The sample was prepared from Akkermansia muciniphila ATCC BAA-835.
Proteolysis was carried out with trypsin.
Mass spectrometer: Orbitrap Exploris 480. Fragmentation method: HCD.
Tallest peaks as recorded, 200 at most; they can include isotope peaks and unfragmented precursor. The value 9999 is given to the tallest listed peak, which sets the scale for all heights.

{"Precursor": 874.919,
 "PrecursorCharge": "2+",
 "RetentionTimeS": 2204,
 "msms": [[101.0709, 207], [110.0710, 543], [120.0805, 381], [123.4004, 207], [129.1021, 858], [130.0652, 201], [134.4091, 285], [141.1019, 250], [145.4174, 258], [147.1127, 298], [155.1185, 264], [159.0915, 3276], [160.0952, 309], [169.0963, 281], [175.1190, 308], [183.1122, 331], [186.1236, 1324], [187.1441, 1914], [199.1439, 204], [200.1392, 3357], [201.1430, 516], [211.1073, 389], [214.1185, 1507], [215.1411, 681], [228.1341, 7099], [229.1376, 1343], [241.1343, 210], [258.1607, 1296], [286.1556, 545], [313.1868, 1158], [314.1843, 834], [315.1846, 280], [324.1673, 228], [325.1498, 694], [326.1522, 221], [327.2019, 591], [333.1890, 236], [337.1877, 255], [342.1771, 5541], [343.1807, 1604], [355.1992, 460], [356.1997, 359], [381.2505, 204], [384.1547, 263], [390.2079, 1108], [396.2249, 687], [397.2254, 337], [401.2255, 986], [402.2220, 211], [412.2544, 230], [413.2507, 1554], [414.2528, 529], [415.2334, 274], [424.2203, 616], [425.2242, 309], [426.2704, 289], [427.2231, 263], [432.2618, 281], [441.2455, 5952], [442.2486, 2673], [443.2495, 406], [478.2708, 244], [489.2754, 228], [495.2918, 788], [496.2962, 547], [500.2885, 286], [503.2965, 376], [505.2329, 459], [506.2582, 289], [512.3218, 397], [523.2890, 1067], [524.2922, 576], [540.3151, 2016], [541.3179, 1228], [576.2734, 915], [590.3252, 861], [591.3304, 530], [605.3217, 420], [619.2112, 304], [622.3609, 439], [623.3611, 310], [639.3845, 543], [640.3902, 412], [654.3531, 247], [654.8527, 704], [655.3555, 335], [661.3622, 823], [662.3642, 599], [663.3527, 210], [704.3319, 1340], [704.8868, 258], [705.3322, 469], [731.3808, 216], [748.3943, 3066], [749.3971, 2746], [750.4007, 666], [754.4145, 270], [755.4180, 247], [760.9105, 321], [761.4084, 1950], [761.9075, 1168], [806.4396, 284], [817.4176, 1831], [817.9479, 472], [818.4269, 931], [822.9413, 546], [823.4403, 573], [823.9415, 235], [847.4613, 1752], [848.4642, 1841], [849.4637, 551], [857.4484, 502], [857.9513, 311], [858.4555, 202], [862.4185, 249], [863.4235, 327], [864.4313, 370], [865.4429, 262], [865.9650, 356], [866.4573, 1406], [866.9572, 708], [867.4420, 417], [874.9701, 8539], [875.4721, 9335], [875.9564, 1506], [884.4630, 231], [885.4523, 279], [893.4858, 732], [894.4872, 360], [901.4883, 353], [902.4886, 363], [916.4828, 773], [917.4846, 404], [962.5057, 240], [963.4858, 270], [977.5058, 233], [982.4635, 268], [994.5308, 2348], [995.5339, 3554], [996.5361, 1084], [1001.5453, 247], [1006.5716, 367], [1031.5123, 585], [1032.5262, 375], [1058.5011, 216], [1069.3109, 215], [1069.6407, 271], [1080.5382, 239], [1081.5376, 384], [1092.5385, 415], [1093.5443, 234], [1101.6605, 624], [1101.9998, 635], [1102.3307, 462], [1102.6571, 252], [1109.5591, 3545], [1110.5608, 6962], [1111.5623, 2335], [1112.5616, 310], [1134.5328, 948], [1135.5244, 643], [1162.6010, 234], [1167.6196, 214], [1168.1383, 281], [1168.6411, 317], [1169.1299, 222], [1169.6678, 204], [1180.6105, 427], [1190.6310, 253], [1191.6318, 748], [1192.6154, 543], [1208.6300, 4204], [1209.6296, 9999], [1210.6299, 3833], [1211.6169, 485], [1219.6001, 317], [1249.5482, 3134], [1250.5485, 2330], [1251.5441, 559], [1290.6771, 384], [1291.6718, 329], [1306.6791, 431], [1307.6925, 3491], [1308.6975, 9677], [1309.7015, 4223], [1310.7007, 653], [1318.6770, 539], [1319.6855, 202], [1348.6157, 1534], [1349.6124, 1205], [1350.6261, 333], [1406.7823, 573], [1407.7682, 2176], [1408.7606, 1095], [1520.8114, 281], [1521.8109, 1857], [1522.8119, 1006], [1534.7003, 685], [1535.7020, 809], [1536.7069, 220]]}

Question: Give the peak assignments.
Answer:
  175.1190 y1 +R
  333.1890 y3 +GT
  390.2079 y4 +G
  505.2329 y5 +D
  576.2734 y6 +A
  704.3319 y7 +Q
  817.4176 y8 +L
  916.4828 y9 +V
  1031.5123 y10 +D
  1134.5328 y11 +C
  1249.5482 y12 +D
  1348.6157 y13 +V
  1534.7003 y14 +W
  215.1411 b2 +TI
  401.2255 b3 +W
  500.2885 b4 +V
  258.1607 y2-H2O
  187.1441 a2
  101.0709 imm. Q
  159.0915 imm. W
  160.0952 imm. W M+1
  705.3322 y7 M+1
  818.4269 y8 M+1
  917.4846 y9 M+1
  1250.5485 y12 M+1
  1251.5441 y12 M+2
  1349.6124 y13 M+1
  1350.6261 y13 M+2
  1535.7020 y14 M+1
  1536.7069 y14 M+2

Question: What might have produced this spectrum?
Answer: TIWVDCDVLQADGGTR
Assignment confidence: high
Likely also present: NLNVVVDFVSASAREK/2 at m/z 874.46, with y1 147.1127, b2 228.1341, b3 342.1771, b4 441.2455, y4 503.2965, b5 540.3151, y5 590.3252, b6 639.3845, y6 661.3622, y7 748.3943, b7 754.4145, y8 847.4613, y9 994.5308, y10 1109.5591, y11 1208.6300, y12 1307.6925, y14 1520.8114